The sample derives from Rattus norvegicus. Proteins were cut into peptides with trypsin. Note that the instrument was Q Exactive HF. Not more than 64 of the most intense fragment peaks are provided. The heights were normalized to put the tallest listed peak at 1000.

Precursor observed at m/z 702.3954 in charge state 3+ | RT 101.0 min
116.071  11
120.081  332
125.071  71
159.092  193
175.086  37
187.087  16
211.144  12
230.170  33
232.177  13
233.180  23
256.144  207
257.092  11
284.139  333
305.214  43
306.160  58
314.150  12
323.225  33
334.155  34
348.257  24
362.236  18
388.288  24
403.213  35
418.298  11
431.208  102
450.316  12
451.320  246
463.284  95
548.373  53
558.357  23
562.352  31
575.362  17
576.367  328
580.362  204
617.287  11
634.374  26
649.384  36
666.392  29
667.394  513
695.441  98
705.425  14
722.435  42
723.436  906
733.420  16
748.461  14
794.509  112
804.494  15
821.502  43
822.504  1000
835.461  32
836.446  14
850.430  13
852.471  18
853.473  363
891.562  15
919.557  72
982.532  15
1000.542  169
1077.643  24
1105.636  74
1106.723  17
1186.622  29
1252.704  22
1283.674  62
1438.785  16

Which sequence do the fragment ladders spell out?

The precursor has m/z 702.3954 and charge 3+, which gives a neutral mass of 2104.164 Da.

Take water plus a proton (19.018) as the start and read the y series from the C-terminus:
y1 451.320: +432.302 = K(+304.21)
y2 580.362: +129.042 = E
y3 667.394: +87.032 = S
y4 853.473: +186.079 = W
y5 1000.542: +147.069 = F
y6 1186.622: +186.080 = W
y7 1283.674: +97.052 = P
What remains between the final y ion and the whole peptide (MH+)? 821.50 = an unassigned stretch

b series, N-terminal end first, starting from the mass of a proton (1.007):
b1 362.236: +361.229 = G with the terminal +304.21
b2 463.284: +101.048 = T
b3 576.367: +113.083 = L/I
b4 723.436: +147.069 = F
b5 822.504: +99.068 = V
b6 919.557: +97.053 = P
b7 1105.636: +186.079 = W
b8 1252.704: +147.068 = F
b9 1438.785: +186.081 = W
Last b -> MH+ - H2O (whole peptide): 648.38 = an unassigned stretch

Sequence matched: (+304.21)-GTIFVPWFWSEK(+304.21) (theoretical mass 2104.164 Da). These steps cannot tell L from I.

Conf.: near certain
What each peak is:
120.081: imm. F
159.092: imm. W
256.144: PW-CO internal
284.139: PW internal
305.214: whole tag
306.160: WF-CO internal
334.155: WF internal
362.236: b1
431.208: PWF internal
451.320: y1
463.284: b2
548.373: a3
558.357: b3-H2O
562.352: y2-H2O
576.367: b3
580.362: y2
617.287: PWFW internal
649.384: y3-H2O
667.394: y3
695.441: a4
705.425: b4-H2O
723.436: b4
794.509: a5
804.494: b5-H2O
822.504: b5
835.461: y4-H2O
836.446: y4-NH3
853.473: y4
891.562: a6
919.557: b6
982.532: y5-H2O
1000.542: y5
1077.643: a7
1105.636: b7
1186.622: y6
1252.704: b8
1283.674: y7
1438.785: b9